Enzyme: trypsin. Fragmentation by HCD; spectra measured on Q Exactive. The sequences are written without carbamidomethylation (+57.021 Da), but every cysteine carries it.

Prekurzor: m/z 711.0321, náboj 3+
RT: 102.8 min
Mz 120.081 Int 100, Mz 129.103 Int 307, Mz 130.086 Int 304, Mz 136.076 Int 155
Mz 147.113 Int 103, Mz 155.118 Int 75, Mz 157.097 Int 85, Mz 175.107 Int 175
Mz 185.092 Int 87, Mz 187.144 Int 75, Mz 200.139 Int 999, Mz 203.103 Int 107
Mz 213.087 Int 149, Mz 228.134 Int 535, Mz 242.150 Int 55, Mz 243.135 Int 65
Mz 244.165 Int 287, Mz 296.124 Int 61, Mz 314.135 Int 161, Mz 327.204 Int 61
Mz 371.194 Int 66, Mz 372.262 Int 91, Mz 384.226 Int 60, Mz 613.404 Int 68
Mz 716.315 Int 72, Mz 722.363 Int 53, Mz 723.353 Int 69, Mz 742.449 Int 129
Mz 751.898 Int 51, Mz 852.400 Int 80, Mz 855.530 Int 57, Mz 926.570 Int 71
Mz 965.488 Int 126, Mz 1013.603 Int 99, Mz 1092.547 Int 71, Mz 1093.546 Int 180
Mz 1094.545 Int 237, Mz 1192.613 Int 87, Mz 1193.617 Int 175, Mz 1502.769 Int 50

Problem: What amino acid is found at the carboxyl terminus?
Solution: Lysine (K).

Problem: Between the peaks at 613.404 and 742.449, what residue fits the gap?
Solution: Observed difference: 129.045. Matching residue: glutamate (E). Residue mass: 129.043.

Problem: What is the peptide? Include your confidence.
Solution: TTPDTLSSDAESAIEQLKPK
Match probability: 99%

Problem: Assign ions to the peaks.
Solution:
y1	147.11
y2	244.17
y3	372.26
y5	613.40
y6	742.45
y7	855.53
y8	926.57
y9	1013.60
y14	1502.77
y14^2	751.90
b2	203.10
y1-H2O	129.10
y1-NH3	130.09
b2-H2O	185.09
a2	175.11
TPD-H2O internal	296.12
TPD internal	314.14
IEQ internal	371.19

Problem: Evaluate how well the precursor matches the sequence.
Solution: The computed m/z is 711.0303; the error is therefore +2.5 ppm.